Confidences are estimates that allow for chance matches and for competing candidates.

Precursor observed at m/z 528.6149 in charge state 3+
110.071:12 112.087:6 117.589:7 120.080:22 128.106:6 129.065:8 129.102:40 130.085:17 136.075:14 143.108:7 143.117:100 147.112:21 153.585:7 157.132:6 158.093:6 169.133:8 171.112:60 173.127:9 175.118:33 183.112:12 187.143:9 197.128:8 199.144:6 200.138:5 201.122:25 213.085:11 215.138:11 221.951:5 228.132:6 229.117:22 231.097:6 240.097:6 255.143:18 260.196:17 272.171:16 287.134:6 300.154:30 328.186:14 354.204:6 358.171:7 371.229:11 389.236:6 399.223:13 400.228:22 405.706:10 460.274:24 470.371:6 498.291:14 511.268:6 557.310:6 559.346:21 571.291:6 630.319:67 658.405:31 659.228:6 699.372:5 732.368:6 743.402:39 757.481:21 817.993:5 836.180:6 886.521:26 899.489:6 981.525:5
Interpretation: VTQGALDGVITEQPR
Assignment confidence: 99%
PTMs: none
Error: -5.4 ppm
Share of listed intensity explained: 28%
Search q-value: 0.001
Measured neutral mass: 1582.823 Da
Labelled peaks:
* 175.12 = y1
* 272.17 = y2
* 400.23 = y3
* 630.32 = y5
* 743.40 = y6
* 899.49 = y8
* 201.12 = b2
* 158.09 = y1-NH3
* 255.14 = y2-NH3
* 183.11 = b2-H2O
* 173.13 = a2
* 287.13 = internal TQG
* 358.17 = internal TQGA
* 371.23 = internal GVIT
* 112.09 = immonium R-NH3
Another precursor seems to contribute: AVEVVVAELK (2+), giving y1 147.11, b2 171.11, y2 260.20, b3 300.15, y3 389.24, b4 399.22, y4 460.27, b5 498.29, y5 559.35, y7 757.48, y8 886.52

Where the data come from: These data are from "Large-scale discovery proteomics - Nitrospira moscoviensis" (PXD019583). Taxonomy: Nitrospira moscoviensis. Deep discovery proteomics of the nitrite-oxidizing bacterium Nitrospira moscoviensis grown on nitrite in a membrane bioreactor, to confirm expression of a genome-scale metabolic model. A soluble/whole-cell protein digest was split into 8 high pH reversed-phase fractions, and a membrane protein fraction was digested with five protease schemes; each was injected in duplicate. Enzymatic digestion was performed using trypsin. Tandem mass spectra were obtained on Q Exactive.